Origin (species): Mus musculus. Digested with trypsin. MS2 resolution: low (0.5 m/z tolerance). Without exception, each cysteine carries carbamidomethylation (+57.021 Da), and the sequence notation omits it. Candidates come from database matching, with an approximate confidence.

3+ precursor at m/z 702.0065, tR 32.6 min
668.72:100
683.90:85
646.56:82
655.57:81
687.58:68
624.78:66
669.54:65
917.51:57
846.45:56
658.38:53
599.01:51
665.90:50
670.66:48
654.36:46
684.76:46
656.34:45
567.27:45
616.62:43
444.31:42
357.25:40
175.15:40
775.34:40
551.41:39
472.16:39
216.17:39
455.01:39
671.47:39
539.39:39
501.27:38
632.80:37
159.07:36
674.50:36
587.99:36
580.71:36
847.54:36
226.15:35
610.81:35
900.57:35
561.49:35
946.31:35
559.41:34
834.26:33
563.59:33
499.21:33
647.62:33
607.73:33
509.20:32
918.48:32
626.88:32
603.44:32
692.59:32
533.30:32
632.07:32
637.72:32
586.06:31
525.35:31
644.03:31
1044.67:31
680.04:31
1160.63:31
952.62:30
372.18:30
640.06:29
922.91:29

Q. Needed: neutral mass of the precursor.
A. A neutral mass of 2102.998 Da follows from (m/z − 1.00728) × 3.

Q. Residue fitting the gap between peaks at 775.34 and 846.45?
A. The gap is 71.11, which matches alanine (A), residue mass 71.04.

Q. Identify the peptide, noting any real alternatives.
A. VSKDEVQNEGTAAESDSPLK
Certainty: 99%

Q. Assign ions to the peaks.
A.
m/z 357.25: y3
m/z 444.31: y4
m/z 559.41: y5
m/z 775.34: y7
m/z 846.45: y8
m/z 917.51: y9
m/z 640.06: y18³⁺
m/z 658.38: b6
m/z 922.91: b18²⁺
m/z 159.07: a2
m/z 847.54: y8 isotope
m/z 918.48: y9 isotope